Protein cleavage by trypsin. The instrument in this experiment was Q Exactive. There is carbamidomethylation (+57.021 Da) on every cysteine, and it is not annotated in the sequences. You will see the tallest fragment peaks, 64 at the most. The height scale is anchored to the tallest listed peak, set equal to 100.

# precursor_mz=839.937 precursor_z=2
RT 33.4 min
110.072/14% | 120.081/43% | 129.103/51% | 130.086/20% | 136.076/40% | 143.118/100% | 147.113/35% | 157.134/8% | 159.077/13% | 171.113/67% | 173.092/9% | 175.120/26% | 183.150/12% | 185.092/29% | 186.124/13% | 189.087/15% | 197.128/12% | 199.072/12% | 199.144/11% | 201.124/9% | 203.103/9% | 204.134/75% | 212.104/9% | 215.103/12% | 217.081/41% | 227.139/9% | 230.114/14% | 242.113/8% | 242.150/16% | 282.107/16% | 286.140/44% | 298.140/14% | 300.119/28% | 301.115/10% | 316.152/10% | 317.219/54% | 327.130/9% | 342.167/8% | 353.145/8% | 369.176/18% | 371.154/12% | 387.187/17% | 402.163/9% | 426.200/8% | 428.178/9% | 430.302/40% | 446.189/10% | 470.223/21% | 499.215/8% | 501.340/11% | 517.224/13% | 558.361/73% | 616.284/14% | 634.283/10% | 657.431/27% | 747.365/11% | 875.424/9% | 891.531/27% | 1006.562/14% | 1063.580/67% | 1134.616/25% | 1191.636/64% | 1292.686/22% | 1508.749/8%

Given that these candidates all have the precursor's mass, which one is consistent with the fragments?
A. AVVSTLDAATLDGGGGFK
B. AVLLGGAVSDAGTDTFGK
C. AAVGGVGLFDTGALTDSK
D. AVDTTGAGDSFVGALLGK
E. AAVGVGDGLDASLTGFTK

Candidate D. Looking at matched b and y ions, we get 3 for A, 4 for B, 2 for C, 17 for D and 2 for E.

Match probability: 0.99
Ions assigned:
immonium F: 120.081
y1-H2O: 129.103
y1-NH3: 130.086
a2: 143.118
y1: 147.113
internal TG: 159.077
b2: 171.113
internal TT-H2O: 185.092
y2-H2O: 186.124
internal DT-CO: 189.087
internal DT-H2O: 199.072
internal TT: 203.103
y2: 204.134
internal TGA-H2O: 212.104
internal VD: 215.103
internal DT: 217.081
internal TGA: 230.114
internal GAL: 242.150
b3: 286.140
internal VDT-H2O: 298.140
internal GAGD: 301.115
internal VDT: 316.152
y3: 317.219
b4-H2O: 369.176
b4: 387.187
y4: 430.302
b5-H2O: 470.223
y5: 501.340
y6: 558.361
y7: 657.431
y9: 891.531
y10: 1006.562
y11: 1063.580
y12: 1134.616
y13: 1191.636
y14: 1292.686
y16: 1508.749